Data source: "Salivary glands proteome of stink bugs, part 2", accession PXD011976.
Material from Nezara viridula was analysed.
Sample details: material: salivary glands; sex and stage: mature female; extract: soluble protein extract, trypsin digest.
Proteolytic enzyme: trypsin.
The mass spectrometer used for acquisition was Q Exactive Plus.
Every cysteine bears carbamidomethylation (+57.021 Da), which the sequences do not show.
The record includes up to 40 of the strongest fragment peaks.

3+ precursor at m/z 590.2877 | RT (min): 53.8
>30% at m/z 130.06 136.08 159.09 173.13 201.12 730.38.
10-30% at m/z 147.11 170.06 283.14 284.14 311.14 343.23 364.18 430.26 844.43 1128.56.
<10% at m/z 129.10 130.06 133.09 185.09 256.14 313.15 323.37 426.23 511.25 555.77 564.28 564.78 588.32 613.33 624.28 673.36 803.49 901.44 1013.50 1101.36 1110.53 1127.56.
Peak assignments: y1 +K (147.11); y3 +PV (343.23); y4 +S (430.26); y6 +GW (673.36); y7 +G (730.38); y8 +N (844.43); y10 +PW (1127.56); y10 2+ (564.28); b2 +TV (201.12); b3 +Y (364.18); b4 +F (511.25); y1-H2O (129.10); y10-NH3 (1110.53); y10-NH3 2+ (555.77); b5-H2O (624.28); a2 (173.13); int(SP) (185.09); int(PW-CO) (256.14); int(YF-CO) (283.14); int(PW) (284.14); int(YF) (311.14); Y immonium (136.08); W immonium (159.09); y10 2+ 13C (564.78)
Assignment: TVYFMPWNGGWSPVK, confident, 99%
Mods: none
Calculated mass: 1767.8443 Da
Precursor mass error: -1.7 ppm
Cleavages seen: 10 of 14
Measured neutral mass: 1767.841 Da
Stretches of unproven order: T1-V2, P6-W7, G10-W11, P13-V14